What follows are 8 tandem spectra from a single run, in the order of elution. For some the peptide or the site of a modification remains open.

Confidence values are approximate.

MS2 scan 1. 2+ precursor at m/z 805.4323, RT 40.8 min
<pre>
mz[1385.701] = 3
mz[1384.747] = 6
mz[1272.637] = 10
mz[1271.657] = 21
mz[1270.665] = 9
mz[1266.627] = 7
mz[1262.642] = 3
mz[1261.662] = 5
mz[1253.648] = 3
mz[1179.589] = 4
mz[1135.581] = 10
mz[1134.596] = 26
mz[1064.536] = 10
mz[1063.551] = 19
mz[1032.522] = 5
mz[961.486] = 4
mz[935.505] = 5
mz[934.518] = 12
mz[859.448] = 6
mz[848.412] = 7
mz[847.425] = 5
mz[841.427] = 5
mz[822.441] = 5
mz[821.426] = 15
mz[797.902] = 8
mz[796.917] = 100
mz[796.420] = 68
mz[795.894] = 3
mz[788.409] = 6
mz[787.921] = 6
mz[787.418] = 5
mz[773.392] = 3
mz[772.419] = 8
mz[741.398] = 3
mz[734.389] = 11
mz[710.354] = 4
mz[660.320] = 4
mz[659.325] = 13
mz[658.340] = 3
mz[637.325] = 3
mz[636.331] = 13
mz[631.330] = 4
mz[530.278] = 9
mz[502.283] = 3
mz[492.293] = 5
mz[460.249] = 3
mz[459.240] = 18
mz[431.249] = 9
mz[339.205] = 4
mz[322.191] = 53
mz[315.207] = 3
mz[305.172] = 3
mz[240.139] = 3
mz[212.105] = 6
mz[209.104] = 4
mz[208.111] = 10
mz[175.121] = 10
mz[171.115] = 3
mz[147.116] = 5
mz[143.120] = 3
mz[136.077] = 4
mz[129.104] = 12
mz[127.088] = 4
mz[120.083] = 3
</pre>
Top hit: AERLSPPAPSGSERR
Est. probability: 40%
Other possibilities: something else (prob. 60%)
Ion assignments: 175.121 is y1, 460.249 is b9 2+, 530.278 is y4-NH3, 637.325 is b6-NH3, 734.389 is b7-NH3, 788.409 is y7, 796.420 is parent-H2O 2+, 796.917 is parent-NH3 2+, 822.441 is b8, 841.427 is y8-H2O, 859.448 is y8, 1063.551 is b11, 1253.648 is y12

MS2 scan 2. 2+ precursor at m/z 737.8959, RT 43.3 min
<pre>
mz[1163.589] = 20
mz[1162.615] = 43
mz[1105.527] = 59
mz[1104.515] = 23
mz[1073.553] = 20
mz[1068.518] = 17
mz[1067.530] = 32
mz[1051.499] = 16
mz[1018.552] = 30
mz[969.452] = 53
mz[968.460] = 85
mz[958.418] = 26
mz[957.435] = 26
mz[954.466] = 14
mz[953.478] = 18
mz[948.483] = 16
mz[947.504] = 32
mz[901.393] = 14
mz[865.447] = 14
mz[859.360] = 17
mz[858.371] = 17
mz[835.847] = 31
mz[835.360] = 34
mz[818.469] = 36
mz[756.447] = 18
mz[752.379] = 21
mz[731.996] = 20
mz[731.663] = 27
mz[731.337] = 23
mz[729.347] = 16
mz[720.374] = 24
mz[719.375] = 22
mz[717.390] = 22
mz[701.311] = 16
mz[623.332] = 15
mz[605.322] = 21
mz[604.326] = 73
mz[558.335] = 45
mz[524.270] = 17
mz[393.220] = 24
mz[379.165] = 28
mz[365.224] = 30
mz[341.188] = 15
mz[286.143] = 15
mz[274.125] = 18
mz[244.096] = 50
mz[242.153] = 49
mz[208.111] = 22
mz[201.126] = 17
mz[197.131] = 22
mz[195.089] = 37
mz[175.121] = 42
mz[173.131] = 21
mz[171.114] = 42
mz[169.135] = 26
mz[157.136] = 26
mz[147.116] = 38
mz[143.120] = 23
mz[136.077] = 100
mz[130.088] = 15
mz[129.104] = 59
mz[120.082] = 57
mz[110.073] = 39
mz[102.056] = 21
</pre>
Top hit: GLAAGSAETLPANFR
Est. probability: 90%
Other possibilities: none
Backbone bonds with an ion: 7 of 14 | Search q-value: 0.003 | From protein: Liprin-alpha-1 (PPFIA1, Q13136)
Ion assignments: 102.056 is imm(E), 120.082 is imm(F), 143.120 is a2, 171.114 is b2, 175.121 is y1, 242.153 is b3, 604.326 is y5, 818.469 is y7, 947.504 is y8, 1018.552 is y9

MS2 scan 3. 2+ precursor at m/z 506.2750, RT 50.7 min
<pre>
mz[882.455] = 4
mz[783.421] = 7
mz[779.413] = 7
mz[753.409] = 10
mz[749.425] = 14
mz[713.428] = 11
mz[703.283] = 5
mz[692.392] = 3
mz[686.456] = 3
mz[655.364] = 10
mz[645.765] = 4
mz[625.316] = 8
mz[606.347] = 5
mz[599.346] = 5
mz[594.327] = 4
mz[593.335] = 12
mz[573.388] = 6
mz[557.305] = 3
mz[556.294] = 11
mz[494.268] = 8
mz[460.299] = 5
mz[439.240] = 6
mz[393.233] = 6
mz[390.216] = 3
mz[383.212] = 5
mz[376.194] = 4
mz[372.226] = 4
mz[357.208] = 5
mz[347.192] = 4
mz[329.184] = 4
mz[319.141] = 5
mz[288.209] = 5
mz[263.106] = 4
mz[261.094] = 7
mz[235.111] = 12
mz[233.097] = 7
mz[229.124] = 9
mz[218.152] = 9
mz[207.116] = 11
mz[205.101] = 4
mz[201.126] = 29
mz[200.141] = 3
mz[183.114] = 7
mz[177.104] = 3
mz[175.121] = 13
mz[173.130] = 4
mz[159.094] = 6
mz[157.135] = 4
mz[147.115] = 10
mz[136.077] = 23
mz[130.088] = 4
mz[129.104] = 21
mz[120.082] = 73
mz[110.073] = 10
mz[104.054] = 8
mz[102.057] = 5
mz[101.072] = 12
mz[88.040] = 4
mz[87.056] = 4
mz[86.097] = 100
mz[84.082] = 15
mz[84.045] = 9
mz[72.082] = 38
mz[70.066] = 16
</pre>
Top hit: not identified

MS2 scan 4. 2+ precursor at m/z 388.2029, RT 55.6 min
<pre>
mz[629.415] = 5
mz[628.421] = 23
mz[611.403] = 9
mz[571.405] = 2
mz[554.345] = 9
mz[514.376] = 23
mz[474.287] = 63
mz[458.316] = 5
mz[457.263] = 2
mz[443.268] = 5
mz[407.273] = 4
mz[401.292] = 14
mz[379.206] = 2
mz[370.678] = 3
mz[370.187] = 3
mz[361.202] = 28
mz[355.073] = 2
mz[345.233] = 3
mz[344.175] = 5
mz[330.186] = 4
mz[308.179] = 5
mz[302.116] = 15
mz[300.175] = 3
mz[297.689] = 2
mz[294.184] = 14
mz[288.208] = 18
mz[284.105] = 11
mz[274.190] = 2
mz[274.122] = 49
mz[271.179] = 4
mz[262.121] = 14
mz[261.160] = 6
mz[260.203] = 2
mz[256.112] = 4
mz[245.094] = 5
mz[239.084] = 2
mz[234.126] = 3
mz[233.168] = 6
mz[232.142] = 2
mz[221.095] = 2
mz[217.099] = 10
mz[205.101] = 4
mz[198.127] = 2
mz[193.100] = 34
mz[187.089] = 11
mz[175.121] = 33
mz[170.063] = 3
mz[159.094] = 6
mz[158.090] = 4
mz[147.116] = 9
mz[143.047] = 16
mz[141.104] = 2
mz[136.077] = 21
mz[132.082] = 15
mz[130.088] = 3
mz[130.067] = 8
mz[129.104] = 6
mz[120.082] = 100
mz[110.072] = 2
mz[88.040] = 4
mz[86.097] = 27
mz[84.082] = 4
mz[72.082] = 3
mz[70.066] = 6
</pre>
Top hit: none found

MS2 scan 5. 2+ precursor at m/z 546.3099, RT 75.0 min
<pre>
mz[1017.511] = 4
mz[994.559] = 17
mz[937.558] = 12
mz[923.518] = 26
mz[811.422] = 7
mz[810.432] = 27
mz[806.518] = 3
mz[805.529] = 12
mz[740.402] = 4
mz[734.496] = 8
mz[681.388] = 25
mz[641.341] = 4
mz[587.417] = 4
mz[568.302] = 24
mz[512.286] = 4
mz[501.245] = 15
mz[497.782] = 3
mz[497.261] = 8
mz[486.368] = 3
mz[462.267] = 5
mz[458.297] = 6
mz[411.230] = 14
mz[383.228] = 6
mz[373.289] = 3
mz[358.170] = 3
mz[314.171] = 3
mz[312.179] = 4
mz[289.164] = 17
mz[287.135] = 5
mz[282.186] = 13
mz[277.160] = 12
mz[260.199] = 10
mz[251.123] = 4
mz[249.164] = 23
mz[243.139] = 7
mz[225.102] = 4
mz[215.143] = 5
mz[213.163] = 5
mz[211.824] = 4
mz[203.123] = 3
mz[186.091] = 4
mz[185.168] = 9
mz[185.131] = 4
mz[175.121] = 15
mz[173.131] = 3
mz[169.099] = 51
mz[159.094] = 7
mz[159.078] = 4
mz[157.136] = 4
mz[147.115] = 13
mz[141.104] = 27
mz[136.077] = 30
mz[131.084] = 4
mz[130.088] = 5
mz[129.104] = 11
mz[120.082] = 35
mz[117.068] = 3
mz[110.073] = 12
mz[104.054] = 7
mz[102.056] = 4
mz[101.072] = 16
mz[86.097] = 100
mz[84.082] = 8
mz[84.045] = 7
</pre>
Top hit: unassigned

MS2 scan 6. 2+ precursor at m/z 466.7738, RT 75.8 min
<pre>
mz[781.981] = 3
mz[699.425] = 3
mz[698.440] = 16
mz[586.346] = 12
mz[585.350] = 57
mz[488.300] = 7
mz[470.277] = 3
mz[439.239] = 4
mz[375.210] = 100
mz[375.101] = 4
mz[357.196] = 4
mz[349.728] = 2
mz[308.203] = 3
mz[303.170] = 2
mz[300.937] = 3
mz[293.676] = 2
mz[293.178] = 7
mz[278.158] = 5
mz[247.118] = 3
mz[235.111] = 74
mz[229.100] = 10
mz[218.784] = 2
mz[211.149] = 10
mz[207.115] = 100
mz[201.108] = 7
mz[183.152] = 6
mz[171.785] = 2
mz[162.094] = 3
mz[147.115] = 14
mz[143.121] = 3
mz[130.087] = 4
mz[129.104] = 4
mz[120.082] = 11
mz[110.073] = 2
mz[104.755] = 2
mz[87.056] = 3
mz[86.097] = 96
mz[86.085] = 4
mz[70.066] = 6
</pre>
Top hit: not identified

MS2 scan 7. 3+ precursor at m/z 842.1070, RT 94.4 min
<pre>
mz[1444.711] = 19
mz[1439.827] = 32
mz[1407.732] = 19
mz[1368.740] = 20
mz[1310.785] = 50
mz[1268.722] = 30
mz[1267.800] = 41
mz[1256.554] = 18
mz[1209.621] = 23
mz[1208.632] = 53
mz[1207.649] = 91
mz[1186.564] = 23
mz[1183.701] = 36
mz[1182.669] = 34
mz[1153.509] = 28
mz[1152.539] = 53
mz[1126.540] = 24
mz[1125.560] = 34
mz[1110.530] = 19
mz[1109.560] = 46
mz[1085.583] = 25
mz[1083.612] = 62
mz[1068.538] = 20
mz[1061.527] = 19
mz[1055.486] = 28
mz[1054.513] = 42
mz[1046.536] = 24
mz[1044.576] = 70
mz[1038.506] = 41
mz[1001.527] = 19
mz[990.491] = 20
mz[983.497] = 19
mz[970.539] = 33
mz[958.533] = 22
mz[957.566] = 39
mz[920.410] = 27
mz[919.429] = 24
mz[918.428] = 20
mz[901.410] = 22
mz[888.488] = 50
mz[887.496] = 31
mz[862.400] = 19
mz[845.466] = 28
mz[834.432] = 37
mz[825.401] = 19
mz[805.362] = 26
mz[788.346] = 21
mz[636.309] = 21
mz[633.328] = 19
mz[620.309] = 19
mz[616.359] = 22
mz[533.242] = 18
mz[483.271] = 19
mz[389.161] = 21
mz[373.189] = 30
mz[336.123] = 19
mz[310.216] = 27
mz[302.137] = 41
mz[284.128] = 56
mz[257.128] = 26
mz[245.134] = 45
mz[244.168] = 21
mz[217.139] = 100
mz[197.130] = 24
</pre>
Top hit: unidentified

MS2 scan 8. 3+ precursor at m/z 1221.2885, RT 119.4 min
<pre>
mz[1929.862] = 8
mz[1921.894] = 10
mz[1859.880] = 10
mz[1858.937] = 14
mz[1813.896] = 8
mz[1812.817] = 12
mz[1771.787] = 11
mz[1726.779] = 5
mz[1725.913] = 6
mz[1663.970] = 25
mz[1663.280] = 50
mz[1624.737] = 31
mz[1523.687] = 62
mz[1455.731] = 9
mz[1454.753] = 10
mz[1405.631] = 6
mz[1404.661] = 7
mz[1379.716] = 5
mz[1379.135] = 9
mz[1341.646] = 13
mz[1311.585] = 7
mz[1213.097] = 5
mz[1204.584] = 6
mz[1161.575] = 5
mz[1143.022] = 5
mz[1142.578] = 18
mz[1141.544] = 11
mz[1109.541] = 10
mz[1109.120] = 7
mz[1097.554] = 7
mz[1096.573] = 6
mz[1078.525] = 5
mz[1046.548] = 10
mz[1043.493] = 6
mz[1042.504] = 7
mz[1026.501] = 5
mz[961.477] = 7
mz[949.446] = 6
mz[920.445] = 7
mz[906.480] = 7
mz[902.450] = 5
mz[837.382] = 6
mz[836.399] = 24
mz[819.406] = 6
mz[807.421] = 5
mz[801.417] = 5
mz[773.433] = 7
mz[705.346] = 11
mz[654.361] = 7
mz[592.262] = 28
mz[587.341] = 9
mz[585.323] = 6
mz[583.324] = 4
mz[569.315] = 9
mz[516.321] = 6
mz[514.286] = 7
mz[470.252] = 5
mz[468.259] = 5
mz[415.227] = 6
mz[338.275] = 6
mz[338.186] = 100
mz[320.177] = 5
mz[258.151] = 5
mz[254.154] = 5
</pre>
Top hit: THVPMLQVWTADKPHPQEEYLDC[Carbamidomethyl]LWAQIQK
Est. probability: 90%
Other possibilities: none
Backbone bonds with an ion: 8 of 29 | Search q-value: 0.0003 | From protein: Nuclear cap-binding protein subunit 1 (NCBP1, Q09161)
Ion assignments: 320.177 is b3-H2O, 338.186 is b3, 516.321 is y4, 569.315 is internal-PMLQV, 587.341 is y5, 773.433 is y6, 807.421 is b7, 906.480 is b8, 1046.548 is y8, 1161.575 is y9

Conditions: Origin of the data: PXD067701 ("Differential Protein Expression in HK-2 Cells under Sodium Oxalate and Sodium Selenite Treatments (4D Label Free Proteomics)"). This sample is of Homo sapiens origin. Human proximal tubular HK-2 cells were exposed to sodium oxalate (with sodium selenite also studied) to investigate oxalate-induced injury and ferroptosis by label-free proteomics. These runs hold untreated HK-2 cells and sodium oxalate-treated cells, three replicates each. The sample: strain: HK-2; material: cells. Digestion: trypsin. Acquisition details: instrument Q Exactive, fragmentation HCD.